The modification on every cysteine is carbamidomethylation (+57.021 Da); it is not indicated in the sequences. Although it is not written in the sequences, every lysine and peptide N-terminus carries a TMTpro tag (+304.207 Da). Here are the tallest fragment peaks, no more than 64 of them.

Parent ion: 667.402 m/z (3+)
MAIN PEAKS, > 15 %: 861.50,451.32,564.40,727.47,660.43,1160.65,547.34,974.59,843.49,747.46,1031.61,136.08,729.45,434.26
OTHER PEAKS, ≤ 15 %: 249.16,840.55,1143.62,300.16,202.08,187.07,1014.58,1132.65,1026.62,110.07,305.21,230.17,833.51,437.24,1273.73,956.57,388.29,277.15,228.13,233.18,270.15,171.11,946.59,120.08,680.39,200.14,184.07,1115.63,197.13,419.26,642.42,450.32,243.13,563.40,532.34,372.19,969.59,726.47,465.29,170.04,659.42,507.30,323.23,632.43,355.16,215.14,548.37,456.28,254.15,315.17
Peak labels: 451.32 (y1), 564.40 (y2), 727.47 (y3), 840.55 (y4), 969.59 (y5), 1026.62 (y6), 434.26 (b1), 547.34 (b2), 660.43 (b3), 747.46 (b4), 861.50 (b5), 974.59 (b6), 1031.61 (b7), 1160.65 (b8), 1273.73 (b9), 642.42 (b3-H2O), 729.45 (b4-H2O), 843.49 (b5-H2O), 956.57 (b6-H2O), 1014.58 (b7-NH3), 1143.62 (b8-NH3), 632.43 (a3), 833.51 (a5), 946.59 (a6), 1132.65 (a8), 171.11 (LG internal), 184.07 (SN-H2O internal), 187.07 (GE internal), 200.14 (NL-CO internal), 202.08 (SN internal), 215.14 (EI-CO internal), 228.13 (NL internal), 243.13 (EI internal), 249.16 (IY-CO internal), 277.15 (IY internal), 300.16 (LGE internal), 315.17 (LSN internal), 372.19 (SNLG internal), 136.08 (Y immonium), 305.21 (tag ion)
Hits: {"ELLSNLGEIYLK": "99%"}
Formula: C80[13C]14H156N16[15N]4O26 | Explained intensity: 92% | Protein match: EH domain-containing protein 1 (LOC103063843, A0A9F2R9T6) | Protein positions: 194-205

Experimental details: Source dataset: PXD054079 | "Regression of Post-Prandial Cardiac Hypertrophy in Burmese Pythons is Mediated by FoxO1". The sample under study is from Python bivittatus. Conditions of this sample: material: heart ventricle tissue; mixed: pooled feeding timepoints (TMT multiplex). Proteins were digested with trypsin. Acquisition instrument: Q Exactive HF-X. Where isotope peaks gave a fragment's charge, it was converted to its singly charged m/z.